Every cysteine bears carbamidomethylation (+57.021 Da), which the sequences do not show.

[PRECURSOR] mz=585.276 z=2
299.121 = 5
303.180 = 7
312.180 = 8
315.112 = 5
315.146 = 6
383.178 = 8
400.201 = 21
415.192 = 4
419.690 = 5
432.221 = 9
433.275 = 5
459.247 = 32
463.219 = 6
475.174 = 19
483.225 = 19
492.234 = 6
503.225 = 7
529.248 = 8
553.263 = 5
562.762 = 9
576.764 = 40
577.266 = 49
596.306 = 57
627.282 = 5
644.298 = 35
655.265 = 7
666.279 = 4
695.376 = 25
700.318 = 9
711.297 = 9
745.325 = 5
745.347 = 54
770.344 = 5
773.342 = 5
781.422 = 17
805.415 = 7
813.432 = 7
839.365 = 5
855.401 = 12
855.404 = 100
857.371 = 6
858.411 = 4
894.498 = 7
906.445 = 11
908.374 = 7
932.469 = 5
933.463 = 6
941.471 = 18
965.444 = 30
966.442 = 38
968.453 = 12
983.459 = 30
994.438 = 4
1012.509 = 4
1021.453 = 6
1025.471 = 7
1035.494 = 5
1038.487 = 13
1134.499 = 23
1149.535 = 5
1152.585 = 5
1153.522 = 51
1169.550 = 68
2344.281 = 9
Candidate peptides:
1. WQCVHFHR - 99%
Modifications: only the fixed ones
Elemental formula: C53H72N18O11S
Monoisotopic mass: 1168.5349 Da
Backbone bonds with an ion: 6 of 7
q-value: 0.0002
Neutral mass: 1168.537 Da
Order not fixed by the main ion series: H7-R8
Annotation:
  312.180 y2+
  315.146 b2+
  419.690 y6-NH3++
  459.247 y3+
  475.174 b3+
  492.234 y7++
  576.764 precursor-NH3++
  577.266 precursor-NH3++ isotope
  596.306 y4+
  695.376 y5+
  711.297 b5+
  855.404 y6+
  966.442 y7-NH3+
  983.459 y7+
  1169.550 precursor+

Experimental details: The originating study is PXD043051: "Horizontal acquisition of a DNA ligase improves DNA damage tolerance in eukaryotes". The sample derives from Adineta vaga. Digestion protease: trypsin. Data acquired on timsTOF Pro.